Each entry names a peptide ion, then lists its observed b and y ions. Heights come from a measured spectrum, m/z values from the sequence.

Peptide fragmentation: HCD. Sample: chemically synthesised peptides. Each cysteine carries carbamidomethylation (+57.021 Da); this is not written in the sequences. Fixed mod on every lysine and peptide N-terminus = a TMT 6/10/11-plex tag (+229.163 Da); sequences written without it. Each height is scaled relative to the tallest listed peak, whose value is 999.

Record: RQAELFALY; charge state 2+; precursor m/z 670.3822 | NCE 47
1045.599/40 "b7";
974.562/190 "b6";
827.494/350 "b5";
714.410/769 "b4";
585.367/90 "b3";
514.330/40 "b2";
487.785/170 "b6 2+";
414.250/270 "b5 2+";
386.271/170 "b1";
357.708/999 "b4 2+";
295.165/60 "y2";
182.081/170 "y1"

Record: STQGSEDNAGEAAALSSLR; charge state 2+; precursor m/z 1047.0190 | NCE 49
1305.576/40 "b11";
1176.533/60 "b10";
1119.512/40 "b9";
1048.474/200 "b8";
1045.564/50 "y11";
974.527/50 "y10";
934.432/549 "b7";
819.405/230 "b6";
788.462/160 "y8";
717.425/60 "y7";
690.362/310 "b5";
646.388/60 "y6";
603.330/410 "b4";
575.351/80 "y5";
546.308/490 "b3";
462.267/100 "y4";
418.250/430 "b2";
375.235/120 "y3";
317.202/789 "b1";
288.203/170 "y2";
175.119/999 "y1"

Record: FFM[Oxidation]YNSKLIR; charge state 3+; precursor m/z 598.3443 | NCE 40
1416.787/238 "y9";
1122.683/127 "y7";
959.620/79 "y6";
845.577/48 "y5";
834.406/32 "b4";
753.415/32 "b8 2+";
708.897/48 "y9 2+";
696.873/63 "b7 2+";
671.342/111 "b3";
561.845/190 "y7 2+";
524.307/491 "b2";
480.314/79 "y6 2+";
423.292/32 "y5 2+";
401.287/79 "y3";
379.776/143 "y4 2+";
377.239/634 "b1";
288.203/79 "y2";
175.119/999 "y1"

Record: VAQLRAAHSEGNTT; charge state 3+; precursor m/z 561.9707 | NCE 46
939.594/40 "b7";
732.399/70 "b12 2+";
675.378/80 "b11 2+";
646.867/90 "b10 2+";
641.418/60 "b4";
582.346/90 "b9 2+";
538.830/480 "b8 2+";
528.334/200 "b3";
470.301/999 "b7 2+";
434.782/180 "b6 2+";
400.276/200 "b2";
399.263/270 "b5 2+";
329.239/240 "b1";
221.113/120 "y2";
120.066/240 "y1"

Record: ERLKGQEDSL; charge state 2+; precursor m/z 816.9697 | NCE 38
1274.727/10 "y9";
1118.625/20 "y8";
1005.541/30 "y7";
751.422/100 "b9 2+";
707.906/999 "b8 2+";
650.393/140 "b7 2+";
637.867/90 "y9 2+";
628.398/20 "b3";
585.872/60 "b6 2+";
521.842/30 "b5 2+";
515.314/40 "b2";
359.213/30 "b1"

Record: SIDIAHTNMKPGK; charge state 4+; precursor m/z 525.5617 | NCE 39
866.493/10 "b6";
785.445/10 "b10 2+";
729.434/669 "b5";
721.421/50 "y9 2+";
685.903/160 "y8 2+";
658.397/460 "b4";
617.373/829 "y7 2+";
606.816/30 "b9 2+";
566.849/460 "y6 2+";
545.313/999 "b3";
541.296/80 "b8 2+";
530.350/719 "y3";
523.966/70 "b10 3+";
518.978/30 "y10 3+";
509.828/180 "y5 2+";
484.274/90 "b7 2+";
457.604/110 "y8 3+";
444.308/180 "y4 2+";
433.750/100 "b6 2+";
433.297/60 "y2";
430.286/80 "b2";
376.276/80 "y1";
317.202/50 "b1";
265.679/20 "y3 2+"

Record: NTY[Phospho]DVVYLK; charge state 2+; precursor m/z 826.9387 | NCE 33
1309.664/80 "y8";
1277.602/110 "b8";
1208.617/50 "y7";
1164.518/200 "b7";
1001.454/410 "b6";
965.587/90 "y6";
902.386/360 "b5";
850.560/539 "y5";
803.317/789 "b4";
751.492/380 "y4";
688.290/60 "b3";
652.423/769 "y3";
489.360/529 "y2";
445.261/180 "b2";
376.276/999 "y1";
344.213/470 "b1"

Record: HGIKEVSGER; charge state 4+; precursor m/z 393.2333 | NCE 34
676.326/120 "y6";
602.348/40 "y9 2+";
573.838/20 "y8 2+";
561.855/20 "b6 2+";
547.283/190 "y5";
537.335/40 "b3";
517.296/549 "y7 2+";
512.321/440 "b5 2+";
448.215/999 "y4";
447.800/320 "b4 2+";
424.251/579 "b2";
374.906/20 "b6 3+";
367.229/140 "b1";
361.183/190 "y3";
341.883/340 "b5 3+";
304.162/30 "y2";
298.869/470 "b4 3+";
269.171/70 "b3 2+";
224.611/40 "y4 2+";
212.629/140 "b2 2+";
184.118/250 "b1 2+";
175.119/400 "y1"

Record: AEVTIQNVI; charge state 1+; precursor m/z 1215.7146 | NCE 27
1084.620/999 "b8";
985.552/629 "b7";
871.509/579 "b6";
743.450/769 "b5";
630.366/500 "b4";
529.318/360 "b3";
473.272/20 "y4";
430.250/180 "b2";
301.207/60 "b1"

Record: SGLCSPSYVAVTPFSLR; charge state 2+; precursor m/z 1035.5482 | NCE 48
1336.726/60 "y12";
1251.624/40 "b10";
1239.673/30 "y11";
1180.587/40 "b9";
1081.519/170 "b8";
989.578/40 "y9";
918.455/310 "b7";
819.472/50 "y7";
734.370/470 "b5";
720.404/40 "y6";
647.338/519 "b4";
619.356/609 "y5";
522.303/20 "y4";
487.308/569 "b3";
375.235/140 "y3";
374.224/999 "b2";
317.202/549 "b1";
288.203/140 "y2";
175.119/679 "y1"

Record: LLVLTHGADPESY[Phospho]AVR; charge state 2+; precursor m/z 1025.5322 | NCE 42
1382.574/20 "y12";
1281.526/20 "y11";
1149.683/70 "b9";
1144.467/50 "y10";
963.619/10 "b7";
906.597/20 "b6";
901.382/909 "y7";
769.539/140 "b5";
731.909/10 "b12 2+";
688.393/10 "b11 2+";
675.286/220 "y5";
668.491/280 "b4";
588.254/30 "y4";
575.345/90 "b9 2+";
555.407/699 "b3";
517.832/20 "b8 2+";
456.338/999 "b2";
345.224/60 "y3";
343.254/929 "b1";
274.187/50 "y2";
175.119/360 "y1"

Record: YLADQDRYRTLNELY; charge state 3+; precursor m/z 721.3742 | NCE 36
1227.648/20 "y9";
1071.547/50 "y8";
935.467/160 "b6";
934.479/60 "b13 2+";
908.484/40 "y7";
885.444/90 "y14 2+";
869.957/20 "b12 2+";
820.440/30 "b5";
812.936/30 "b11 2+";
793.384/30 "y12 2+";
735.870/729 "y11 2+";
705.870/40 "b9 2+";
692.382/849 "b4";
671.841/30 "y10 2+";
627.819/40 "b8 2+";
614.328/999 "y9 2+";
577.355/220 "b3";
546.288/120 "b7 2+";
536.277/20 "y8 2+";
506.318/220 "b2";
393.234/330 "b1";
295.165/120 "y2";
182.081/270 "y1"